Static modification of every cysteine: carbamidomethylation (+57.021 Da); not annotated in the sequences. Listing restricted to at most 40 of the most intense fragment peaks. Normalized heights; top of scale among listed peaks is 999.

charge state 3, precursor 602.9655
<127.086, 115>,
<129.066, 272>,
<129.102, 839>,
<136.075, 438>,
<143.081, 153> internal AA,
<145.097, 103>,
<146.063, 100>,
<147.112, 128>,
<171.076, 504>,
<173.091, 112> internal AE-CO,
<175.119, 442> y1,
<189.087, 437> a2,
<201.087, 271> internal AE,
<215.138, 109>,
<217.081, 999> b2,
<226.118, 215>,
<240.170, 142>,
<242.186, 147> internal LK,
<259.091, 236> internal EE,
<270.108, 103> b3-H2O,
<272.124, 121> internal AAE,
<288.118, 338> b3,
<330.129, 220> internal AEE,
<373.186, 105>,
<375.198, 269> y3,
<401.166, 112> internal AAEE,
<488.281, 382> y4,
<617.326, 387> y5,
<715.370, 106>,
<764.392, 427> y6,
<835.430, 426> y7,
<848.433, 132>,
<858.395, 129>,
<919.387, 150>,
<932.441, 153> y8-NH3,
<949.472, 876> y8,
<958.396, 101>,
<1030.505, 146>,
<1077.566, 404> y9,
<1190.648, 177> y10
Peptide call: TDAAEELKNAFELAER
Probability: 0.99
Modified residues: none
Molecular formula: C77H123N21O29
Error: -2.7 ppm
Matched intensity: 65%
Cleavages seen: 11 of 15
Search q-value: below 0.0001
Taxon: Dreissena polymorpha
Measured neutral mass: 1805.875 Da
Stretches of unproven order: T1-D2, A4-E6, A14-E15

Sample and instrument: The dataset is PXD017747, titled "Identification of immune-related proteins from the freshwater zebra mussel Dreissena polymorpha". Organism(s): Dreissena polymorpha. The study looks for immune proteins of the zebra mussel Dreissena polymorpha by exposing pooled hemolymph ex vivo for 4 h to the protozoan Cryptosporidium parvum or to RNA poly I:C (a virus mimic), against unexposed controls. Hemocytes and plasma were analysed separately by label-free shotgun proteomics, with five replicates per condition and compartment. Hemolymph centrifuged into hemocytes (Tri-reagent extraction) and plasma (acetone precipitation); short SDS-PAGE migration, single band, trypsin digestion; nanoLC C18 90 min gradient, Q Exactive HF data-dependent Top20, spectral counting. The enzyme used for digestion was trypsin. Instrument | Q Exactive HF.